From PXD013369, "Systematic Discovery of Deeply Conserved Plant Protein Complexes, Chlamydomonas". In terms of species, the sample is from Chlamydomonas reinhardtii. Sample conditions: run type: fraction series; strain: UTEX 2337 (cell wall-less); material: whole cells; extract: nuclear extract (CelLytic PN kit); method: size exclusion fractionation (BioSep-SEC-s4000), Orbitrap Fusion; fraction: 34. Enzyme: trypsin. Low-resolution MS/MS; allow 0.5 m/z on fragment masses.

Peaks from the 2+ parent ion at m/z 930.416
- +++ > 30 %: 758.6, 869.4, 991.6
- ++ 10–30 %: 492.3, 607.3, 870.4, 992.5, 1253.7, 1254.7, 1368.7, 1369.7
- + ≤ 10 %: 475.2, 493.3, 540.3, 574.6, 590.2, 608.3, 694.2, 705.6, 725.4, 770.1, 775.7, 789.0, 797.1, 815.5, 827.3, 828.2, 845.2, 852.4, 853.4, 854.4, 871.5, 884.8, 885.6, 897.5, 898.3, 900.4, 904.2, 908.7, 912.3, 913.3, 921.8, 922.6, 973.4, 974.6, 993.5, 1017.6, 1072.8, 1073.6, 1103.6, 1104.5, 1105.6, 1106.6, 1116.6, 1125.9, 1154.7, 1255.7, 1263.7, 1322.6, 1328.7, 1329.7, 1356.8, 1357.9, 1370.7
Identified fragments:
mz,ion
991.6,y9
1253.7,y11
1368.7,y12
492.3,b4
607.3,b5
869.4,b7
974.6,y9-17
475.2,b4-17
590.2,b5-17
852.4,b7-17
493.3,b4 13C
608.3,b5 13C
853.4,b7-17 13C
870.4,b7 13C
992.5,y9 13C
1254.7,y11 13C
1369.7,y12 13C
Best match: RYGDDFDGQTASLC(cam)VR
Reliability: fairly high
Explained intensity: 46%
Cleavages seen: 3 of 15
Precursor neutral mass: 1858.817 Da
Peptide ends: one end was not made by the enzyme